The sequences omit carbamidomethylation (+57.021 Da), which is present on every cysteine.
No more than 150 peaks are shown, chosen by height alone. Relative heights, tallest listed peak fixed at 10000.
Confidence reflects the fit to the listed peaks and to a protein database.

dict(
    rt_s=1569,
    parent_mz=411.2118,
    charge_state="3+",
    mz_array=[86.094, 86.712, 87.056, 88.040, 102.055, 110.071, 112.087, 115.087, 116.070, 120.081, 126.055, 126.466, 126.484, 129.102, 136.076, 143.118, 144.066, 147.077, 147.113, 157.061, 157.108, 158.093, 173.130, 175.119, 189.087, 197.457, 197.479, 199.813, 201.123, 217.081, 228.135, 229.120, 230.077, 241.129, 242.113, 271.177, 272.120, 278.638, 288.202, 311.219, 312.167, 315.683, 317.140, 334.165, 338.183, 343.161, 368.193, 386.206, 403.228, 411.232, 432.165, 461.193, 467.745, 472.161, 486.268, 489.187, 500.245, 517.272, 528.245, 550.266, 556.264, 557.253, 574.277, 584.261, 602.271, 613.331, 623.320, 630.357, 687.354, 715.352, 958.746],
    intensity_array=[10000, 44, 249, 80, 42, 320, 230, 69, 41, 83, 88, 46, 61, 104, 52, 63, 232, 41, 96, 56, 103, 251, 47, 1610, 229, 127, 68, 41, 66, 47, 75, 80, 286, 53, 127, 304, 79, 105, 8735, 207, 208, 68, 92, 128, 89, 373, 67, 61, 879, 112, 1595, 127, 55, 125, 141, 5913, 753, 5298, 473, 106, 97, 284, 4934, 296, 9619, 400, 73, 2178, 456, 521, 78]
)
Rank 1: RCDGLINDIR
P(correct): 99%
Modifications: only the fixed ones
Elemental formula: C49H86N18O17S
Error: -0.3 ppm
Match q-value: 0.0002
Protein: Glutamate decarboxylase (SMACR_12755, A0A8S8ZNC3)
Position in protein: 456-465
Protein's organism: Sordaria macrospora
Precursor neutral mass: 1230.614 Da
Peptide ends: one end was not made by the enzyme
Fragment annotation: 86.094 immonium L/I, 87.056 immonium N, 88.040 immonium D, 112.087 immonium R-NH3, 157.108 y1-H2O, 158.093 y1-NH3, 175.119 y1, 201.123 int(DI-CO), 228.135 int(IN), 229.120 int(DI), 230.077 int(ND), 271.177 y2-NH3, 288.202 y2, 315.683 y5(2+), 317.140 b2, 343.161 int(IND), 386.206 y3-NH3, 403.228 y3, 432.165 b3, 461.193 a4, 472.161 b4-NH3, 489.187 b4, 500.245 y4-NH3, 517.272 y4, 574.277 a5, 584.261 b5-H2O, 602.271 b5, 613.331 y5-NH3, 630.357 y5, 715.352 b6

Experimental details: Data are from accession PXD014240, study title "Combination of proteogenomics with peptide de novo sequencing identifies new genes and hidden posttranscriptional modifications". Species of origin: Sordaria macrospora. Conditions of this sample: strain: R19027 (wild type); genotype: wild type; genome: PRJNA391581; material: mycelium; time: 7 days; medium: BMM liquid medium; method: trypsin digestion, pH 8. The proteins underwent trypsin digestion.